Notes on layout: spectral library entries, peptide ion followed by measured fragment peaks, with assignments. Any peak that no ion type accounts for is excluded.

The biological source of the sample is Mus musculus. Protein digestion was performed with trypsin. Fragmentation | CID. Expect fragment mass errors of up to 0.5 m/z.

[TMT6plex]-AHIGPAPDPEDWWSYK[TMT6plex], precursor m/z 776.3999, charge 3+
376.24 46 y1
494.84 57 b8++
539.27 27 y2
551.23 20 b3
626.27 74 y3
665.33 97 b11++
670.30 52 y8++
705.29 23 b5
758.54 100 b12++
767.49 72 y10-H2O++
812.24 46 y4 or y11++
851.35 58 b13++
885.95 20 b14-H2O++
894.83 24 b14++
998.34 29 y5
1339.46 23 y8
ID confidence: 0.99